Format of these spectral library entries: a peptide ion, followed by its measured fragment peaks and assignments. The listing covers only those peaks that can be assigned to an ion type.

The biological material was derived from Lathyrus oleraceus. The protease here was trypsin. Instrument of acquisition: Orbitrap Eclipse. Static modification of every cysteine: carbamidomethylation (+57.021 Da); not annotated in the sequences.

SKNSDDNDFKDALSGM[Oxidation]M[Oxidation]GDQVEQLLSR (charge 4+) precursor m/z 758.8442
120.080: 0.118 [immonium F]
175.118: 0.121 [y1]
216.134: 0.124 [b2]
262.151: 0.307 [y2]
320.090: 0.073 [internal-M[Oxidation]GD]
375.236: 0.245 [y3]
488.317: 0.245 [y4]
616.378: 0.362 [y5]
630.261: 0.063 [b17(3+)]
647.268: 0.079 [b6]
660.274: 0.079 [b12-H2O(2+)]
669.283: 0.114 [b12(2+)]
725.828: 0.151 [b13(2+)]
727.409: 0.073 [y6-H2O]
745.421: 1.000 [y6]
763.328: 0.065 [b21(3+)]
769.347: 0.071 [b14(2+)]
797.855: 0.223 [b15(2+)]
844.490: 0.487 [y7]
871.371: 0.200 [b16(2+)]
876.333: 0.168 [b8]
955.518: 0.175 [y8-NH3]
972.547: 0.287 [y8]
1023.405: 0.106 [b9]
1030.914: 0.214 [b19(2+)]
1087.571: 0.099 [y9]
1094.944: 0.201 [b20(2+)]
1144.587: 0.222 [y10]
1450.655: 0.091 [b13]
Est. probability: 0.99

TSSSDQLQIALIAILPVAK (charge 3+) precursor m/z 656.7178
129.102: 0.054 [y1-H2O]
157.133: 0.109 [internal-IA-CO]
161.092: 0.085 [a2]
169.133: 0.096 [internal-PV-CO]
185.128: 0.102 [internal-IA]
189.087: 0.055 [b2]
197.129: 0.103 [internal-PV]
199.181: 0.199 [internal-LI-CO]
200.138: 0.052 [y2-H2O]
218.150: 0.170 [y2]
227.176: 0.096 [internal-LI]
242.150: 0.213 [internal-QL]
268.166: 0.135 [internal-PVA]
298.213: 0.112 [internal-IAL]
411.297: 0.047 [internal-IALI]
414.272: 1.000 [y4]
527.357: 0.257 [y5]
606.239: 0.173 [b6]
640.440: 0.417 [y6]
701.314: 0.075 [b7-H2O]
711.478: 0.847 [y7]
719.322: 0.136 [b7]
824.561: 0.442 [y8]
829.374: 0.128 [b8-H2O]
847.382: 0.361 [b8]
937.645: 0.233 [y9]
942.452: 0.046 [b9-H2O]
960.470: 0.152 [b9]
1008.684: 0.151 [y10]
1013.497: 0.105 [b10-H2O]
1031.504: 0.257 [b10]
1126.572: 0.050 [b11-H2O]
1144.588: 0.137 [b11]
Est. probability: 0.99

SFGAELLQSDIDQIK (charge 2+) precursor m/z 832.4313
101.071: 0.064 [immonium Q]
120.081: 0.096 [immonium F]
129.066: 0.101 [internal-GA]
129.102: 0.052 [y1-H2O]
130.086: 0.060 [y1-NH3]
147.113: 0.075 [y1]
201.087: 0.067 [internal-AE]
207.113: 0.596 [a2]
235.108: 0.166 [b2]
242.150: 0.064 [internal-LQ]
243.134: 0.058 [internal-EL]
244.093: 0.062 [internal-DQ]
258.108: 0.115 [internal-GAE]
260.197: 0.085 [y2]
292.130: 0.565 [b3]
314.173: 0.058 [internal-AEL]
335.172: 0.086 [a4]
345.153: 0.066 [b4-H2O]
357.178: 0.066 [internal-IDQ]
363.167: 0.140 [b4]
370.245: 0.070 [y3-H2O]
371.192: 0.109 [internal-GAEL]
371.232: 0.072 [y3-NH3]
388.256: 0.162 [y3]
405.179: 0.065 [internal-FGAE]
444.210: 0.048 [internal-LQSD]
474.199: 0.263 [b5-H2O]
484.278: 0.060 [internal-ELLQ]
492.210: 0.187 [b5]
503.283: 0.240 [y4]
577.300: 0.082 [a6]
587.281: 0.186 [b6-H2O]
605.293: 0.154 [b6]
616.368: 0.244 [y5]
700.369: 0.072 [b7-H2O]
718.375: 0.085 [b7]
731.397: 0.195 [y6]
818.426: 0.758 [y7]
928.474: 0.194 [y8-H2O]
929.457: 0.479 [y8-NH3]
946.484: 0.714 [y8]
1059.568: 1.000 [y9]
1172.650: 0.610 [y10]
1283.674: 0.054 [y11-H2O]
1301.693: 0.324 [y11]
1372.729: 0.060 [y12]
1429.752: 0.186 [y13]
Est. probability: 0.99

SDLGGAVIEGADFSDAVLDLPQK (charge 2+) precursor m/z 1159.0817
226.118: 0.264 [internal-PQ]
228.134: 0.087 [internal-LGG]
257.160: 0.113 [y2-H2O]
258.144: 0.057 [y2-NH3]
275.171: 0.065 [y2]
285.155: 0.151 [internal-GGAV]
299.171: 0.144 [internal-LGGA]
354.213: 0.060 [y3-H2O]
372.224: 1.000 [y3]
412.182: 0.134 [b5-H2O]
430.192: 0.084 [b5]
473.236: 0.178 [a6]
483.220: 0.412 [b6-H2O]
485.308: 0.552 [y4]
501.230: 0.693 [b6]
582.290: 0.264 [b7-H2O]
695.378: 0.081 [b8-H2O]
713.413: 0.485 [y6]
812.489: 0.141 [y7]
842.421: 0.074 [b9]
883.524: 0.253 [y8]
998.550: 0.122 [y9]
1085.577: 0.242 [y10]
1232.650: 0.277 [y11]
1347.680: 0.329 [y12]
1418.711: 0.158 [y13]
1475.736: 0.758 [y14]
1586.767: 0.140 [y15-H2O]
1604.778: 0.554 [y15]
1816.935: 0.087 [y17]
Est. probability: 0.99